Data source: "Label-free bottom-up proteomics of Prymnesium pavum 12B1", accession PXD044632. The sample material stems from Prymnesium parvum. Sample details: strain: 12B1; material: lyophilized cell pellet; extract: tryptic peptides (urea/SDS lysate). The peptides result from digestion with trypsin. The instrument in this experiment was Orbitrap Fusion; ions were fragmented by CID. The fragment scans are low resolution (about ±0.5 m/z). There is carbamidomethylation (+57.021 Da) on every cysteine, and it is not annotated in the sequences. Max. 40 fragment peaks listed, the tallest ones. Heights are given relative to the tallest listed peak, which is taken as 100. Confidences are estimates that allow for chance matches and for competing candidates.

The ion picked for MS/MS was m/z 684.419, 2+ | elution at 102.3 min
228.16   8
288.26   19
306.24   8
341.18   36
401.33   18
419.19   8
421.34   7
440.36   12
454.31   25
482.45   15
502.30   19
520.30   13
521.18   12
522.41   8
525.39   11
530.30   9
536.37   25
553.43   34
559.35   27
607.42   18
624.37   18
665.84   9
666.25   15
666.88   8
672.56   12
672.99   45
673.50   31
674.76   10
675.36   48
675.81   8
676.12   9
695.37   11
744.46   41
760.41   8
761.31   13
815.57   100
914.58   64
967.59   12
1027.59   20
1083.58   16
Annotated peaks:
228.16 → b2
288.26 → y2
341.18 → b3
401.33 → y3
454.31 → b4
502.30 → y4
525.39 → a5
536.37 → b5-17
553.43 → b5
559.35 → y5
607.42 → b6-17
624.37 → b6
673.50 → y6
675.36 → prec-18(2+)
695.37 → b7
744.46 → y7
815.57 → y8
914.58 → y9
967.59 → b10
1027.59 → y10
Interpretation: LNLLVAANGTLLR - 99%
PTMs: none | Bonds covered: 10 of 12 | Source protein: MHD domain-containing protein (AB1Y20_005811, A0AB34J213) | Position in protein: 176-188 | Taxon: Prymnesium parvum | Neutral mass: 1366.823 Da